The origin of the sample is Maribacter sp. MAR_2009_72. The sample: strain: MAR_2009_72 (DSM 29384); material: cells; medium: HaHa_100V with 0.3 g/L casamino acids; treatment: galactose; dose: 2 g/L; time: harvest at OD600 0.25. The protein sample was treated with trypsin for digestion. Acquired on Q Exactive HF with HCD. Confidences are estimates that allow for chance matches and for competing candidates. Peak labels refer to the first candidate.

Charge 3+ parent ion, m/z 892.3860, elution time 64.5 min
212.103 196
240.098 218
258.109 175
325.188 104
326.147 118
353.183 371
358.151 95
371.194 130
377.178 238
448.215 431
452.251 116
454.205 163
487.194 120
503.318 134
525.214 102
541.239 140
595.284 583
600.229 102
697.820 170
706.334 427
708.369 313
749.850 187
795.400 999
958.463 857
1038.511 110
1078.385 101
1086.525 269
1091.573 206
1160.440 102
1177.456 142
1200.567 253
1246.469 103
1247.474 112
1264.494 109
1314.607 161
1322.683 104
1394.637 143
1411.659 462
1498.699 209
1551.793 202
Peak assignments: 212.103 is int(PN), 326.147 is int(PNN), 358.151 is b4, 377.178 is y3, 448.215 is y4, 454.205 is int(PNNQ), 487.194 is b5, 595.284 is y5, 600.229 is b6-H2O, 697.820 is y12-NH3(2+), 706.334 is y12(2+), 708.369 is y6, 749.850 is y13(2+), 795.400 is y7, 958.463 is y8, 1078.385 is b11, 1086.525 is y9, 1160.440 is b12-NH3, 1177.456 is b12, 1200.567 is y10, 1246.469 is b13-H2O, 1247.474 is b13-NH3, 1264.494 is b13, 1314.607 is y11, 1394.637 is y12-NH3, 1411.659 is y12, 1498.699 is y13
Match: GGWGEMGSDSNVSPNNQYSLFASDR [very high]
Mods: none
Calculated mass: 2674.1354 Da
Matched intensity: 77%
Bond coverage: 14 of 24
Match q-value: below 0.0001
Observed mass: 2674.136 Da